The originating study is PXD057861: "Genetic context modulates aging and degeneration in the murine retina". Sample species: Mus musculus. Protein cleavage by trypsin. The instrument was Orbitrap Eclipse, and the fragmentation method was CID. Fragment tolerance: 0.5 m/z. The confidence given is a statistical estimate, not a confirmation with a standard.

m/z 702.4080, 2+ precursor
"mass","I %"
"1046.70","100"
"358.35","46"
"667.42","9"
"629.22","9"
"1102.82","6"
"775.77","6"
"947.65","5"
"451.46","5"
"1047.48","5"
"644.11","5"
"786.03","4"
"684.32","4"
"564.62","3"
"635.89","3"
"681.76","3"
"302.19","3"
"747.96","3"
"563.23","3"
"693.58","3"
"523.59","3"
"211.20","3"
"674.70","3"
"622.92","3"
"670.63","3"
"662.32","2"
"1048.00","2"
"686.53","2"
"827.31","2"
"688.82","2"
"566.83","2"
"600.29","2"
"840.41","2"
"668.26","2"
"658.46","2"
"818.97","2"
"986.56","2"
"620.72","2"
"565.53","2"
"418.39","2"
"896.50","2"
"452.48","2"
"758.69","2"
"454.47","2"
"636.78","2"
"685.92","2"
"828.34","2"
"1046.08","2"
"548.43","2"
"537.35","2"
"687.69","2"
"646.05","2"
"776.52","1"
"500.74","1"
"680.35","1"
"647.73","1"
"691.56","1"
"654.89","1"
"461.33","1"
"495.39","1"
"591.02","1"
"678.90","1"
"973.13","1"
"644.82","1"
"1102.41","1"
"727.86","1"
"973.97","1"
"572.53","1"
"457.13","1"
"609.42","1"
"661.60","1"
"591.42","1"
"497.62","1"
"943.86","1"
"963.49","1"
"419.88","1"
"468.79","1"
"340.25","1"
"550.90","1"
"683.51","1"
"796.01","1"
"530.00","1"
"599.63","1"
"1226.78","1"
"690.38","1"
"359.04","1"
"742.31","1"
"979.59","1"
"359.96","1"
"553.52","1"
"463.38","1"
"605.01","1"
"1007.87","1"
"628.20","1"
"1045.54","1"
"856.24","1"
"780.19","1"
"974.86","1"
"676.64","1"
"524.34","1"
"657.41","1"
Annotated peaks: 358.35 is y3 +PLE, 629.22 is y6 +GDV, 662.32 is b3 +[+304.2071]-IFP, 775.77 is b4 +I, 947.65 is b6 +GD, 1046.70 is b7 +V, 693.58 is p-H2O 2+
Interpretation: [+304.2071]-IFPIGDVPLE
Estimated confidence: 99%
PTMs: a TMTpro tag on the N-terminus
Theoretical neutral mass: 1402.8033 Da
Error: -1.3 ppm
Organism: Mus musculus
Observed mass: 1402.801 Da
Termini: one end was not made by the enzyme
Order not fixed by the main ion series: I1-P3, G5-D6, P8-E10